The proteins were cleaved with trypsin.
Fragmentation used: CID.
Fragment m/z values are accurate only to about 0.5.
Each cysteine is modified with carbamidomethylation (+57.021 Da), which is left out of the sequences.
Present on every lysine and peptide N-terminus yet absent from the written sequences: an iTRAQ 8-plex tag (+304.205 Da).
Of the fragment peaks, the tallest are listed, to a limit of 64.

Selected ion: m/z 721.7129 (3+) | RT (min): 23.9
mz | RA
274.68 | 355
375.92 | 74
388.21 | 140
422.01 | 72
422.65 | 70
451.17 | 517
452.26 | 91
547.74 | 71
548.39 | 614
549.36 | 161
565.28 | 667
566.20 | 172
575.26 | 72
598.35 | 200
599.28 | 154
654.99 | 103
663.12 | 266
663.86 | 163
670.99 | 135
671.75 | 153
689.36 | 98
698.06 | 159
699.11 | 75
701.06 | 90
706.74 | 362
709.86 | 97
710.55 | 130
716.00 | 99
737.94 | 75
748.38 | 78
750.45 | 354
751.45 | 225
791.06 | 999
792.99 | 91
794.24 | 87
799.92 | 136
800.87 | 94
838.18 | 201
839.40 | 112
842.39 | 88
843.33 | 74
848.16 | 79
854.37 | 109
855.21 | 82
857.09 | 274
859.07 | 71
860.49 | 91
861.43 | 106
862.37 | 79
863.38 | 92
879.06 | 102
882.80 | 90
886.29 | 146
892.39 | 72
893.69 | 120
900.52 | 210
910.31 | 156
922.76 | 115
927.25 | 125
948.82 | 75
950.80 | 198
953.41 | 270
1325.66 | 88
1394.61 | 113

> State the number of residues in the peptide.
It has 13 residues.

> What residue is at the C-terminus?
K, that is, lysine.

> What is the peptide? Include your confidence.
DTSFVVNEESWNK (99%)

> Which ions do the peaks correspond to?
- y1+, 451.17
- y1+ isotope, 452.26
- y6++, 548.39
- y2+, 565.28
- y2+ isotope, 566.20
- b9++, 663.12
- b10++, 706.74
- precursor-H2O+++, 716.00
- b11-H2O++, 791.06
- b11++, 799.92
- y4+, 838.18
- b5+, 854.37
- b12++, 857.09
- y12-H2O++, 863.38
- b6+, 953.41
- b9+, 1325.66
- b10-H2O+, 1394.61

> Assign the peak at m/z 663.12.
Identity of m/z 663.12: b9++ - the first 9 residues (DTSFVVNEE), charge 2+.

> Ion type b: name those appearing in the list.
b5, b6, b9, b10, b11 and b12.

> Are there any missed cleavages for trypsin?
None were missed.